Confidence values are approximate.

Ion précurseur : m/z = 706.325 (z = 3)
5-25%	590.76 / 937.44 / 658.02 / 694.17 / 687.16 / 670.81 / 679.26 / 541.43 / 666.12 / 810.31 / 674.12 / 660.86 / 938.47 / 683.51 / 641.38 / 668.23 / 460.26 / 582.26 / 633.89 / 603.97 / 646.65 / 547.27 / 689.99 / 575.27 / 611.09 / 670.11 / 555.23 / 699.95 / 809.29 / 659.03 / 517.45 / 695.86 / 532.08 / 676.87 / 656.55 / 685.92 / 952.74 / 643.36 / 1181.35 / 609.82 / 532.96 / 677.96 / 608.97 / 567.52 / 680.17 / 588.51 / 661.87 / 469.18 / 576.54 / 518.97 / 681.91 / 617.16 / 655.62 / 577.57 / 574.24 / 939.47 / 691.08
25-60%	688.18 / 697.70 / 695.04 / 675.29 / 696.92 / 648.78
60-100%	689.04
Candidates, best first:
* GEISSHELNNVQDNEM(diox)LR (very weak)
Measured neutral mass: 2115.953 Da
What each peak is:
689.04,y11^2
590.76,b11^2
937.44,y7
694.17,y5
541.43,b10^2
938.47,y7 13C
611.09,b6
809.29,y6
469.18,y7^2
518.97,y8^2

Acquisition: Recorded for this sample: organism: Homo sapiens; material: carotid artery tissue extracellular vesicles. Peptides were produced with trypsin as the protease. These are CID spectra acquired on Orbitrap Fusion Lumos. Fragment tolerance: 0.5 m/z.